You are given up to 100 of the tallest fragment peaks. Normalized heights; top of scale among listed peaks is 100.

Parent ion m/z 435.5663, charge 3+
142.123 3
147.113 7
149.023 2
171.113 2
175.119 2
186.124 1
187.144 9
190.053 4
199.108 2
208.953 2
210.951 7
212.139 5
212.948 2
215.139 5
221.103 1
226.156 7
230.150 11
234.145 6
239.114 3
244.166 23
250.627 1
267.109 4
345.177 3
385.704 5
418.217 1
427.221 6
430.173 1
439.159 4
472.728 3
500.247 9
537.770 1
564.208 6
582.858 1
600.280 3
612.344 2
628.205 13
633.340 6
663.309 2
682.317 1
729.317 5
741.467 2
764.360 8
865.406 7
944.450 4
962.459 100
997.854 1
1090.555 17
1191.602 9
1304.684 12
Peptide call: ITKPTTYHESK
Probability: 99%
PTMs: none; Molecular formula: C58H93N15O19; Calculated mass: 1303.6772 Da; Error: -0.1 ppm; Explained intensity: 72%; Protein: Double-stranded RNA-specific editase 1 (Adarb1, Q91ZS8); Neutral mass: 1303.677 Da; Order taken from the database: H8-E9
Labelled peaks:
m/z 147.113: y1+
m/z 171.113: PT-CO internal
m/z 187.144: a2+
m/z 199.108: PT internal
m/z 212.139: TK-H2O internal
m/z 215.139: b2+
m/z 226.156: KP internal
m/z 230.150: TK internal
m/z 234.145: y2+
m/z 239.114: HE-CO internal
m/z 250.627: y4++
m/z 267.109: HE internal
m/z 345.177: y3-H2O+
m/z 430.173: YHE internal
m/z 472.728: y8-H2O++
m/z 500.247: y4+
m/z 600.280: PTTYH internal
m/z 663.309: y5+
m/z 729.317: PTTYHE internal
m/z 764.360: y6+
m/z 865.406: y7+
m/z 944.450: y8-H2O+
m/z 962.459: y8+
m/z 1090.555: y9+
m/z 1191.602: y10+
m/z 1304.684: parent+

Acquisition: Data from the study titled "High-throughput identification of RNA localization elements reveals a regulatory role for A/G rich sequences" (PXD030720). Taxon: Mus musculus. The sample: material: RNA pull-down eluate from differentiated neuronal cell lysate; extract: desthiobiotinylated RNA affinity purification. The protease used was trypsin. What were the spectra measured on? Q Exactive HF. The peak lists were processed by MaxQuant, which moves fragments of known charge to their 1+ m/z.